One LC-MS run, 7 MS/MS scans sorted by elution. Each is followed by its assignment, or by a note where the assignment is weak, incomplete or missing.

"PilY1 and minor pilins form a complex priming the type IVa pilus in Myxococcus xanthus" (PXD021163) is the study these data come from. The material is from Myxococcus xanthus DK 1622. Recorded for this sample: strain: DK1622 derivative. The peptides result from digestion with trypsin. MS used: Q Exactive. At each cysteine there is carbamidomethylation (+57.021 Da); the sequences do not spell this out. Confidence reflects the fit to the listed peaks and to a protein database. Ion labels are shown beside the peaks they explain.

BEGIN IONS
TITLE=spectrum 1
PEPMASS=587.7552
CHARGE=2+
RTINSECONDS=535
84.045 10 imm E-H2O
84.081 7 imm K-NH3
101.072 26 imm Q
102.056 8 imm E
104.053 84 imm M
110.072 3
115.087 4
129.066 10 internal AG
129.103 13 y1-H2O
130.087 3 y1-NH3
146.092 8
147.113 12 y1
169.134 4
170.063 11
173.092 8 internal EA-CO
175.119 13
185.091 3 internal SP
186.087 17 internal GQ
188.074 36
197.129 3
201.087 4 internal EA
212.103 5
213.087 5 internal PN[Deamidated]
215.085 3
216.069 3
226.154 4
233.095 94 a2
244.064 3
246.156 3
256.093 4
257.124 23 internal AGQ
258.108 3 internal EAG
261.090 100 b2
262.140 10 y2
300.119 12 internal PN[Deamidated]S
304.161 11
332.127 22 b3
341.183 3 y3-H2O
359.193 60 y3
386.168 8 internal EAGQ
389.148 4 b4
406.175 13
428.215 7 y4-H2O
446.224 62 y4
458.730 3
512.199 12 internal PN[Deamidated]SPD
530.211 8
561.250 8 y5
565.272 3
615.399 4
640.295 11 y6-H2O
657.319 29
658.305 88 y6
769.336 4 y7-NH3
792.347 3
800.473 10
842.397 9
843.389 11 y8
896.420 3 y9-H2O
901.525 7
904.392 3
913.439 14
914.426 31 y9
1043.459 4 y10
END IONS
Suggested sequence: MEAGQPN[Deamidated]SPDK (prob. 99%)
Modifications: deamidation on N7; Formula: C47H75N13O20S; Neutral mass: 1173.496 Da

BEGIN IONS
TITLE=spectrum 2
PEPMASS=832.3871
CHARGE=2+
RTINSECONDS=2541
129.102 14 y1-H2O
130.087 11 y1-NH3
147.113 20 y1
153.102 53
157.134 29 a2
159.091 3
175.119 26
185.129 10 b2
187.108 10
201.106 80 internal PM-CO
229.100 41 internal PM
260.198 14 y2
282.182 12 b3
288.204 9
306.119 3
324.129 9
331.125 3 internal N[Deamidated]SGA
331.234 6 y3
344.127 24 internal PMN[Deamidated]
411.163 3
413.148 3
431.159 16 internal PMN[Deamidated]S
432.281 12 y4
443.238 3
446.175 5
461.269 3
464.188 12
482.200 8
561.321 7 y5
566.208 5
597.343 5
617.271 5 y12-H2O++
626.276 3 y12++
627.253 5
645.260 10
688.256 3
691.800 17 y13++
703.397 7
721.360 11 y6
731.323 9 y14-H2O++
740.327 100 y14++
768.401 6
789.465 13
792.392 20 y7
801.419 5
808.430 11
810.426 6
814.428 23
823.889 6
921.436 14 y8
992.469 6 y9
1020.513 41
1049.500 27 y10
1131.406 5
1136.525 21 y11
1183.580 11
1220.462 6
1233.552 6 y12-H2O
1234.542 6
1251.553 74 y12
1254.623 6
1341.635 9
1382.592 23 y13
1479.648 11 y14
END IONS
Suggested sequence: ALPMN[Deamidated]SGAEACETAIK (prob. 99%)
Modifications: deamidation on N5; Formula: C68H114N18O26S2; Neutral mass: 1662.760 Da

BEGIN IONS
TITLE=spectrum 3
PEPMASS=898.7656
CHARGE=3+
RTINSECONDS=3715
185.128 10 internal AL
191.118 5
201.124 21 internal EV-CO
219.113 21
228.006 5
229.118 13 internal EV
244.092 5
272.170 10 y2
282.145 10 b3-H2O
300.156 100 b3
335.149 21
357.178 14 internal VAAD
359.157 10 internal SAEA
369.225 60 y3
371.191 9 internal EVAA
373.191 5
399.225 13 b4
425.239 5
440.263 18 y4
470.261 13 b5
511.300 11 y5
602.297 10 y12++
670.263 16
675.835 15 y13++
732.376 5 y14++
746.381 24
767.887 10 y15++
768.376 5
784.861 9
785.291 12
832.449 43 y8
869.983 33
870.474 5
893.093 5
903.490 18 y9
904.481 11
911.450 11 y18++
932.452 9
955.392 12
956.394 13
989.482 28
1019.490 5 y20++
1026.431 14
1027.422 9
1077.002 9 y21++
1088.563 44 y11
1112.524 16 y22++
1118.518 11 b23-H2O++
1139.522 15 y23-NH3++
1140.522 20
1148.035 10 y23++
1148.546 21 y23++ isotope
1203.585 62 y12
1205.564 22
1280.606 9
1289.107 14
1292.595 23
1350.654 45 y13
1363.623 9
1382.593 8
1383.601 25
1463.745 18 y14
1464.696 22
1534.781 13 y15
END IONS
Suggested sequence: GIEVAADSESAEALFN[Deamidated]GQAPSHAAPPR via the M+1 peak (prob. 90%)
Modifications: deamidation on N16; Formula: C115H177N33O42; Neutral mass: 2693.275 Da (M+1 peak)

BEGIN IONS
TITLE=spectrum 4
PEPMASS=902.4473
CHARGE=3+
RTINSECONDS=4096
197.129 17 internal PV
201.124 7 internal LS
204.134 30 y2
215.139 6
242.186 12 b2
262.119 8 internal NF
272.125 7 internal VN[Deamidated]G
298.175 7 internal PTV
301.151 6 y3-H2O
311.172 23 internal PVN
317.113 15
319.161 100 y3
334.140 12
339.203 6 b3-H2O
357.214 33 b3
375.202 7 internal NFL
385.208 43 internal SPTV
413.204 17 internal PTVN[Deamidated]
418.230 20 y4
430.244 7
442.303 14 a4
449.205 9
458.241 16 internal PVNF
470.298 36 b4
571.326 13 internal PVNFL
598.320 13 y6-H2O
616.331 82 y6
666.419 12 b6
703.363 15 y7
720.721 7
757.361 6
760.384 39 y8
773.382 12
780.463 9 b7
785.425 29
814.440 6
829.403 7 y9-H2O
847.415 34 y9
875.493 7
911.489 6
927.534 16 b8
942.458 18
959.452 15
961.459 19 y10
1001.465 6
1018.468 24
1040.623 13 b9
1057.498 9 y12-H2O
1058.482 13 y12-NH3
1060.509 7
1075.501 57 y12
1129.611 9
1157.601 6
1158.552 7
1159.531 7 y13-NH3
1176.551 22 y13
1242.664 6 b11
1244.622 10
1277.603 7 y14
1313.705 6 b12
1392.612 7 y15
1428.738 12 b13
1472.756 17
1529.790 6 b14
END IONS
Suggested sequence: LKDIPVNFLSDADTTGGNSGSPTVN[Deamidated]GK (prob. 99%)
Modifications: deamidation on N25; Formula: C115H185N31O44; Neutral mass: 2704.320 Da

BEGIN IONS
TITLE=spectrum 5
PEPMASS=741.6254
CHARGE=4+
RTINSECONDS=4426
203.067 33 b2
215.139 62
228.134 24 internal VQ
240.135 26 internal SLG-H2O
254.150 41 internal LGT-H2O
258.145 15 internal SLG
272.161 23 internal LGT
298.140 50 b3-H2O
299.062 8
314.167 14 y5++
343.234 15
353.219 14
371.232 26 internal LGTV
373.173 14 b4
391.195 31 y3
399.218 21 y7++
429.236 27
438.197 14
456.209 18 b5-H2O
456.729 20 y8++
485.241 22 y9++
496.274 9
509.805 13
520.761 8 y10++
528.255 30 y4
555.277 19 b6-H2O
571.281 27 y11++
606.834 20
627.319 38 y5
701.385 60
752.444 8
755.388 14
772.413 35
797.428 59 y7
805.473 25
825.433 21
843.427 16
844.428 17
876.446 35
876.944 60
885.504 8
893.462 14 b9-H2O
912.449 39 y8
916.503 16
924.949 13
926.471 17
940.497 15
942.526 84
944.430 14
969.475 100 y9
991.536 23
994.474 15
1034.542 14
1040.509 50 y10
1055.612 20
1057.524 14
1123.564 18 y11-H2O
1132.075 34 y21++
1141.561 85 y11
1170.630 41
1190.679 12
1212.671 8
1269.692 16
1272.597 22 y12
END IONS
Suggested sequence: DSLGTVQPIRPGAVNWMTAGN[Deamidated]GIVHSER (prob. 90%)
Modifications: deamidation on N21; Formula: C127H203N39O41S; Neutral mass: 2962.472 Da

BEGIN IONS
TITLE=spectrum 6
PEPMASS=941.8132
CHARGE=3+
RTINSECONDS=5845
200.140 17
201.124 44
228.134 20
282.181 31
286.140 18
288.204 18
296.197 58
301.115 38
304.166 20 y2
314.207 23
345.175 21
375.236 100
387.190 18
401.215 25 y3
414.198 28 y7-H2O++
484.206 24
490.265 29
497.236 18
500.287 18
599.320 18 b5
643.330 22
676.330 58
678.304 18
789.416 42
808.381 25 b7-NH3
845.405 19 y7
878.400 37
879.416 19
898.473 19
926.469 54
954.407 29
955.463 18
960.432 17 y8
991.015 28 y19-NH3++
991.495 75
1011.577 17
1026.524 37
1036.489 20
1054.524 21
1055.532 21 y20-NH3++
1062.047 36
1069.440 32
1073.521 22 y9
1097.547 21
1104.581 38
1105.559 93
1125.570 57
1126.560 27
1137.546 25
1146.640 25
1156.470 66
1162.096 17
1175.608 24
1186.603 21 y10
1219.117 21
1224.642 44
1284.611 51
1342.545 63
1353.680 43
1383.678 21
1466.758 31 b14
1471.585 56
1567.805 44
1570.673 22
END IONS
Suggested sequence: REELAPELTALGADAVLLDSDELPER via the M+1 peak (prob. 20%); R[Deamidated]EELAPELTALGADAVLLDSDELPER (prob. 10%)
The 1 Da shift has two readings: isotope or deamidation.
Neutral mass: 2822.418 Da (M+1 peak)

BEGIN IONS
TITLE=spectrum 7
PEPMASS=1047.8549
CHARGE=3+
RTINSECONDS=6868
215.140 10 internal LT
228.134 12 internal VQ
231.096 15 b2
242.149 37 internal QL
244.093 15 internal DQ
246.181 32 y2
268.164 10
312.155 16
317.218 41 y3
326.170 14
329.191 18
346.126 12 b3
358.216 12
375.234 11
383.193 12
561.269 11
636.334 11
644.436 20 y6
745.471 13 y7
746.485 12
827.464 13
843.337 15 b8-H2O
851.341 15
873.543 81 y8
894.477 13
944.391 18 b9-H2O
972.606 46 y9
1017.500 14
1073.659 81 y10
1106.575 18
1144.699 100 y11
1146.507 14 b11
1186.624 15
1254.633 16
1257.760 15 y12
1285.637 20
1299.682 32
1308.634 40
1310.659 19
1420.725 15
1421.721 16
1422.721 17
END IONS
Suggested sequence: TEDGEESLTALDSYEDQLATVQTTLLAVK via the M+1 peak (prob. 90%)
Modifications: none; Formula: C134H218N32O54; Neutral mass: 3140.543 Da (M+1 peak)